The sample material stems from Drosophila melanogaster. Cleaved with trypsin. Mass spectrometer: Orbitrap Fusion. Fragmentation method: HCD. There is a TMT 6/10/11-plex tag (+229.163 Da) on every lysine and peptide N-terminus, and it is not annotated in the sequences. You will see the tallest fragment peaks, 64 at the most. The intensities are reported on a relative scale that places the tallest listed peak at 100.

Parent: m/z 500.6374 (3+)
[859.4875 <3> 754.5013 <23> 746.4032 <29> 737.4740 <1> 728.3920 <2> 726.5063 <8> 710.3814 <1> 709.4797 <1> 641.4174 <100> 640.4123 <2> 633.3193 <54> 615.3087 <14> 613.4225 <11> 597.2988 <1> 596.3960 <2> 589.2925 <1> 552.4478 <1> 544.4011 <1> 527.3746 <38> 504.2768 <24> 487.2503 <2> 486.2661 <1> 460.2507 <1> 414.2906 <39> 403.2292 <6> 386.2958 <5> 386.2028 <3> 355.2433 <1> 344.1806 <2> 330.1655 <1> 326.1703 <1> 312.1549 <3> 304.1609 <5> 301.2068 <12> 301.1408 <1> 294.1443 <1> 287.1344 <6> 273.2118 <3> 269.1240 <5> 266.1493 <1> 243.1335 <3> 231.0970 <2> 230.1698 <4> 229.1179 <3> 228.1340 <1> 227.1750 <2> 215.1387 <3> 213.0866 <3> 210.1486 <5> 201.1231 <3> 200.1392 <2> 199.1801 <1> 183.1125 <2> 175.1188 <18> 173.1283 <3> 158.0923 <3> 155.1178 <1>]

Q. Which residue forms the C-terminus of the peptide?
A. Arginine, i.e. R.

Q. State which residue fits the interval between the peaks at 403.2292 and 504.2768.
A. The observed gap, 101.0476, agrees with the residue mass of threonine (T), 101.0477.

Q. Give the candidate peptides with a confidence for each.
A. ALLNIIETVER (0.99)

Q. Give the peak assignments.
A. 641.4174 = b(4); 633.3193 = y(5); 414.2906 = b(2); 527.3746 = b(3); 746.4032 = y(6); 504.2768 = y(4); 754.5013 = b(5); 175.1188 = y(1); 615.3087 = y(5)-18; 301.2068 = b(1); 613.4225 = a(4); 726.5063 = a(5); 287.1344 = y(2)-17; 403.2292 = y(3); 304.1609 = y(2); 386.2958 = a(2); 230.1698 = intact tag; 859.4875 = y(7); 213.0866 = internal ET-18; 243.1335 = internal IE; 158.0923 = y(1)-17; 215.1387 = internal IE-28; 312.1549 = internal ETV-18; 386.2028 = y(3)-17; 201.1231 = internal TV; 273.2118 = a(1); 229.1179 = internal VE; 173.1283 = internal TV-28; 231.0970 = internal ET; 728.3920 = y(6)-18; 200.1392 = internal LN-28; 344.1806 = internal IET; 227.1750 = internal LL; 183.1125 = internal TV-18; 487.2503 = y(4)-17; 228.1340 = internal LN; 199.1801 = internal LL-28; 326.1703 = internal IET-18; 330.1655 = internal ETV; 486.2661 = y(4)-18; 737.4740 = b(5)-17

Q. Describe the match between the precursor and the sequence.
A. theoretical_mz=500.6380; error=-1.2 ppm.